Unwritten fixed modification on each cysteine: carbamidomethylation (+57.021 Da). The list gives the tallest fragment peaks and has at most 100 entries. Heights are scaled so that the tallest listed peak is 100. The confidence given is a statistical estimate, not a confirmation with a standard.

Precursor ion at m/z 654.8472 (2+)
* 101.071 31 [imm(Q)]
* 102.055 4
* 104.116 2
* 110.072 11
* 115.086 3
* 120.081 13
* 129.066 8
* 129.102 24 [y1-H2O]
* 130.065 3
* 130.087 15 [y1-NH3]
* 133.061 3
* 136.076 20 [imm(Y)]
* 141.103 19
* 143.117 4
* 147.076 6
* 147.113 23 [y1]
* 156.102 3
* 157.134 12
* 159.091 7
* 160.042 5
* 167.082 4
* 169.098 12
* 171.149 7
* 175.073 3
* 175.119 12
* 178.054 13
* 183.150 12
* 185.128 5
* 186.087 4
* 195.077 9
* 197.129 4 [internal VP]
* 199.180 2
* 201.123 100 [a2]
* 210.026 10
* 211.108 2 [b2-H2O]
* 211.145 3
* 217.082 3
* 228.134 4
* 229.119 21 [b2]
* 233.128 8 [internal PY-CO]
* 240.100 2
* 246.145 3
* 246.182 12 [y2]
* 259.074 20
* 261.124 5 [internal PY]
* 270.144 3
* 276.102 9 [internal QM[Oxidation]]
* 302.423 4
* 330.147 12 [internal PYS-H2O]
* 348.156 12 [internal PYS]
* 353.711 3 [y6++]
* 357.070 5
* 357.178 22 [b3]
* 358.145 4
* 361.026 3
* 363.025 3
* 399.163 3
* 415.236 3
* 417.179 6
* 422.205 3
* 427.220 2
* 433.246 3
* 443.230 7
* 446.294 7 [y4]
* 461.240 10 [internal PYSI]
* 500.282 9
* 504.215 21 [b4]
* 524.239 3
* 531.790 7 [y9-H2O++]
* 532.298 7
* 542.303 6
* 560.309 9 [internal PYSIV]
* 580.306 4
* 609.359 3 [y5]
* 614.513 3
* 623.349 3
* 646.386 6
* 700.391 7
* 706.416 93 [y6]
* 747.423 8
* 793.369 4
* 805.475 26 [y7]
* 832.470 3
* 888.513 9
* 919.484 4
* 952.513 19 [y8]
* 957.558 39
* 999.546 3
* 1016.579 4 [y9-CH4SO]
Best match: DIQM[Oxidation]VPYSIVK (99%)
Modifications: oxidation on M4
Formula: C59H97N13O18S
Error: +0.2 ppm
Share of listed intensity explained: 57%
Measured neutral mass: 1307.680 Da

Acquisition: Digestion enzyme: trypsin. Instrument for these spectra: Orbitrap Fusion. The software merged each recognised isotope cluster into one peak at charge 1.